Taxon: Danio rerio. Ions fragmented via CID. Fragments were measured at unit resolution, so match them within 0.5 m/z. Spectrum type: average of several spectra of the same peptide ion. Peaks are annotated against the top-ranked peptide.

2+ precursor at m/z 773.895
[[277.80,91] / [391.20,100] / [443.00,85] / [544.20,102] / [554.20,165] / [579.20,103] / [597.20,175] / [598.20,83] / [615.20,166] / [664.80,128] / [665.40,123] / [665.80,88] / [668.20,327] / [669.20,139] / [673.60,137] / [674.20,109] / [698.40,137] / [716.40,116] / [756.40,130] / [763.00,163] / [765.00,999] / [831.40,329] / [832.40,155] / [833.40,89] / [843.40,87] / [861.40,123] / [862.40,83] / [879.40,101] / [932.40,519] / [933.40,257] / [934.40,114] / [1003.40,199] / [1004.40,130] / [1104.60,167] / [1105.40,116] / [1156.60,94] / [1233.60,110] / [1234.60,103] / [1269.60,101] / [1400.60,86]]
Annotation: {"y3": 391.20, "y4": 554.20, "y5": 668.20, "y6": 831.40, "y7": 932.40, "y8": 1003.40, "y9": 1104.60, "y10": 1233.60, "b4": 443.00, "b5": 544.20, "b6": 615.20, "b7": 716.40, "b8": 879.40, "b10": 1156.60, "b11": 1269.60, "b12": 1400.60, "b6-18": 597.20, "b7-18": 698.40, "b8-18": 861.40, "precursor-18(2+)": 765.00, "b6-18 13C": 598.20, "y5 13C": 669.20, "y6 13C": 832.40, "b8-18 13C": 862.40, "y7 13C": 933.40, "y8 13C": 1004.40, "y9 13C": 1105.40, "y10 13C": 1234.60}
Peptide: SLIETATYNYIMK
ID confidence: very strong
Other possibilities: none
PTMs: none
Formula: C70H111N15O22S
Calculated mass: 1545.7749 Da
Intensity explained: 79%